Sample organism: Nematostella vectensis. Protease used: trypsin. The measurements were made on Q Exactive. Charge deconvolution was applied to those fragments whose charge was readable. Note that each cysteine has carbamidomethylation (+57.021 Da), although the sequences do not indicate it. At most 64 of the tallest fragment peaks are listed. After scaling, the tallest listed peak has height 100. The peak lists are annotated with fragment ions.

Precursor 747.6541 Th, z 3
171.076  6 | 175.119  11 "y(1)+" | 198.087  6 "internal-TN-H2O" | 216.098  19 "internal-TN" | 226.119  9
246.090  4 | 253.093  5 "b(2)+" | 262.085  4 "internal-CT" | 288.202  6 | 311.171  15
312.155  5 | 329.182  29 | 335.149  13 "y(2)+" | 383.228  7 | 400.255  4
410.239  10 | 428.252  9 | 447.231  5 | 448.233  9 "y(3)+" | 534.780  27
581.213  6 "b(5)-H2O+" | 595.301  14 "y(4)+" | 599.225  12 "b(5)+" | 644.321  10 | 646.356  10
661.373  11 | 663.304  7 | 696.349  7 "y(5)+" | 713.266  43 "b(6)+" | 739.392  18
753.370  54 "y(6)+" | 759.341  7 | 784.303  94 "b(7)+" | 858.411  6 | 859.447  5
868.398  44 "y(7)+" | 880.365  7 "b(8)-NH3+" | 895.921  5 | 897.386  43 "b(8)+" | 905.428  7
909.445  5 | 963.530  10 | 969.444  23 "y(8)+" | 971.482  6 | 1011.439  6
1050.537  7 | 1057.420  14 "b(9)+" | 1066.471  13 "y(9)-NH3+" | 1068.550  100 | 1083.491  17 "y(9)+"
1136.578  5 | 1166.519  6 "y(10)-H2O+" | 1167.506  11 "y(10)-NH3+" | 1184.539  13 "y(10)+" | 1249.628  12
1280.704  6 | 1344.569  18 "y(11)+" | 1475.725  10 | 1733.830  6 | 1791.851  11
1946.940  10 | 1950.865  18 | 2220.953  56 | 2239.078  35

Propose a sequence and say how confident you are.
HDCSVNALCTNTDGTFICR 0.99

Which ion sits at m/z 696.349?
Ion y(5)+ is the peak at m/z 696.349: the last 5 residues (TFICR), charge 1+.

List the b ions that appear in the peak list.
b2, b5, b6, b7, b8 and b9.

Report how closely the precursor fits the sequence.
By calculation the m/z is 747.6542, which means an error of -0.2 ppm.

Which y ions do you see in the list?
y1, y2, y3, y4, y5, y6, y7, y8, y9, y10 and y11.